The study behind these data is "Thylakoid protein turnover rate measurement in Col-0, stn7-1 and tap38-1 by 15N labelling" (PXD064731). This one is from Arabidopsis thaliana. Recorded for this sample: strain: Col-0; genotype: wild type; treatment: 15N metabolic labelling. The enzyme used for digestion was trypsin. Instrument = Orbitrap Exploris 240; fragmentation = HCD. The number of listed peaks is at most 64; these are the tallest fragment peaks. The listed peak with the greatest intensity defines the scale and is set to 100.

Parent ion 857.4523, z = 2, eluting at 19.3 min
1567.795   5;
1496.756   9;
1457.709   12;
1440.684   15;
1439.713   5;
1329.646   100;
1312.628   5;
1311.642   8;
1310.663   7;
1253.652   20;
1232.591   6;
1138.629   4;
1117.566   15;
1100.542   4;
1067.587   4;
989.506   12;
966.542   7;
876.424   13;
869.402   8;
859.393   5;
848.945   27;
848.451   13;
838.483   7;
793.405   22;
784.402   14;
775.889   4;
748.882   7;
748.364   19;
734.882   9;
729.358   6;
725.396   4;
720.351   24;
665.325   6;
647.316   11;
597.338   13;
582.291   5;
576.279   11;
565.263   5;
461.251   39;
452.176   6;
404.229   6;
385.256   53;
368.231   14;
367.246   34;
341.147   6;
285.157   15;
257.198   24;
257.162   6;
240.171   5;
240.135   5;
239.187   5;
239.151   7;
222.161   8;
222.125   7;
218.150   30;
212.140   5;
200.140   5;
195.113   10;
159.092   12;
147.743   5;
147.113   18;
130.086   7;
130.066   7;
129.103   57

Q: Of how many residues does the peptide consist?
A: It contains 15 residues.

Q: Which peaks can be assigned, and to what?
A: 147.11: y1+ +K | 218.15: y2+ +A | 404.23: y3+ +W | 461.25: y4+ +G | 576.28: y5+ +D | 647.32: y6+ +A | 748.36: y7+ +T | 876.42: y8+ +Q | 989.51: y9+ +L | 1117.57: y10+ +Q | 1232.59: y11+ +D | 1329.65: y12+ +P | 665.33: y12++ | 1457.71: y13+ +Q | 729.36: y13++ | 793.41: y14++ +K | 257.20: b2+ +KK | 385.26: b3+ +Q | 597.34: b5+ +PD | 725.40: b6+ +Q | 838.48: b7+ +L | 966.54: b8+ +Q | 1067.59: b9+ +T | 1138.63: b10+ +A | 1253.65: b11+ +D | 1310.66: b12+ +G | 1496.76: b13+ +W | 748.88: b13++ | 1567.80: b14+ +A | 784.40: b14++ | 129.10: y1-H2O+ | 130.09: y1-NH3+ | 200.14: y2-H2O+ | 859.39: y8-NH3+ | 1100.54: y10-NH3+ | 1311.64: y12-H2O+ | 1312.63: y12-NH3+ | 1440.68: y13-NH3+ | 720.35: y13-H2O++ | 239.19: b2-H2O+ | 240.17: b2-NH3+ | 367.25: b3-H2O+ | 368.23: b3-NH3+ | 775.89: b14-NH3++ | 848.45: precursor-H2O++ | 848.95: precursor-NH3++ | 257.16: int. KQ | 341.15: int. QPD | 582.29: int. PDQLQ | 159.09: W immonium

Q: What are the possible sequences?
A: KKQPDQLQTADGWAK
Est. probability: 0.99

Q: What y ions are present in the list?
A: y1, y2, y3, y4, y5, y6, y7, y8, y9, y10, y11, y12, y13 and y14.

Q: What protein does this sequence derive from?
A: Photosystem I reaction center subunit XI, chloroplastic (PSAL, Q9SUI4), residues 175 to 189; the same sequence is also encoded elsewhere (other genes: 1).

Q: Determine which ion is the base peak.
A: Ion: y12+. m/z: 1329.646. Corresponds to the last 12 residues (PDQLQTADGWAK), charge 1+.

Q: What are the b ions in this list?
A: b2, b3, b5, b6, b7, b8, b9, b10, b11, b12, b13 and b14.